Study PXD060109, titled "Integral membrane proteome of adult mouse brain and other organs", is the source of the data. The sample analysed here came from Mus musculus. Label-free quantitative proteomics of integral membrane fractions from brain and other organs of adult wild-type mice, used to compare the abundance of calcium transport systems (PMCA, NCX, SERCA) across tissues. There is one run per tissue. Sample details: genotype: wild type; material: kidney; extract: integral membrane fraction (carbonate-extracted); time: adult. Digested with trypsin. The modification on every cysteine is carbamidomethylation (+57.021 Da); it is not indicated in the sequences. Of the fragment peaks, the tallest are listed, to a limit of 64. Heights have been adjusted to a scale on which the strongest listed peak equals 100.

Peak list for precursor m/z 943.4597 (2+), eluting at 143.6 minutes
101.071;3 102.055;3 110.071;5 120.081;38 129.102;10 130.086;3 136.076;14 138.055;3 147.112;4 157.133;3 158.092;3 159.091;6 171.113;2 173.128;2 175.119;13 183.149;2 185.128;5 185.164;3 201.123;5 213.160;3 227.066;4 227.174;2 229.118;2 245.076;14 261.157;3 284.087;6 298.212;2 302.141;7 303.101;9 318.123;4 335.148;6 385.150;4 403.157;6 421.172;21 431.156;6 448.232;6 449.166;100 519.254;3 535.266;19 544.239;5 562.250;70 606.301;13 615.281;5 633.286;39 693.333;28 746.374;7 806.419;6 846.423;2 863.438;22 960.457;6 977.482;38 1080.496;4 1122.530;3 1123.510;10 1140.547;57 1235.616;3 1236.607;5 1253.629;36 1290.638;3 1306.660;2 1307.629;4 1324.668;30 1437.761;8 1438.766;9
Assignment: [+27.9949]-TDGFLALYNGLSASLCR (0.75)
Measured neutral mass: 1884.905 Da
Assigned peaks: y1 175.119, y2 335.148, y3 448.232, y4 535.266, y5 606.301, y6 693.333, y7 806.419, y8 863.438, y9 977.482, y10 1140.547, y11 1253.629, y12 1324.668, y13 1437.761, b2 245.076, b4 449.166, b5 562.250, b6 633.286, b7 746.374, b10 1080.496, y1-NH3 158.092, y2-NH3 318.123, y9-NH3 960.457, y10-H2O 1122.530, y10-NH3 1123.510, y11-H2O 1235.616, y11-NH3 1236.607, y12-H2O 1306.660, y12-NH3 1307.629, b2-H2O 227.066, b3-H2O 284.087, b4-H2O 431.156, b5-H2O 544.239, b6-H2O 615.281, a1 102.055, a4 421.172, int(LA-CO) 157.133, int(GL) 171.113, int(LS-CO) 173.128, int(LA) 185.128, int(LS) 201.123, int(LAL) 298.212, imm F 120.081, imm Y 136.076, y13 13C 1438.766